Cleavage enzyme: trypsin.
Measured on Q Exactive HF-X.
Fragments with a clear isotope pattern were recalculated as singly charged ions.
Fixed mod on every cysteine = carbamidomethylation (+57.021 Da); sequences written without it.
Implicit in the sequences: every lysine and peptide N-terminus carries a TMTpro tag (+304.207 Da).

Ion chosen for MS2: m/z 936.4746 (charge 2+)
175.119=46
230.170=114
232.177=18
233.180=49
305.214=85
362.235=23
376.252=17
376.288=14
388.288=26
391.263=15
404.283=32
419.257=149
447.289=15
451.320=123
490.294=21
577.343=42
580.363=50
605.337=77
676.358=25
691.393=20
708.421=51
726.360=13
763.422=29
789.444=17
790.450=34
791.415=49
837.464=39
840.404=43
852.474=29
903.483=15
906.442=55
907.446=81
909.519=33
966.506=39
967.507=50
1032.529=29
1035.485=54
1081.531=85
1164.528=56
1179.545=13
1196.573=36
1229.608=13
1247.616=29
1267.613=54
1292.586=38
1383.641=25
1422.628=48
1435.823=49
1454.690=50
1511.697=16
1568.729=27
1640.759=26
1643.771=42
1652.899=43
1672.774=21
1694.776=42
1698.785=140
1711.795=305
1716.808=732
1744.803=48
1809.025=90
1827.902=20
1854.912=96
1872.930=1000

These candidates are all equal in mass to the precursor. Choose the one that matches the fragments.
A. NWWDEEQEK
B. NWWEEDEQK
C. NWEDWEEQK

The answer is A, NWWDEEQEK. Count the b and y ions that match: 14 for A, 8 for B and 8 for C.

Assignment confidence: almost certain, 99%
Marked peaks: 451.320 y1; 580.363 y2; 708.421 y3; 837.464 y4; 966.506 y5; 1081.531 y6; 1267.613 y7; 419.257 b1; 605.337 b2; 791.415 b3; 906.442 b4; 1035.485 b5; 1164.528 b6; 1292.586 b7; 691.393 y3-NH3; 391.263 a1; 577.343 a2; 763.422 a3; 305.214 intact tag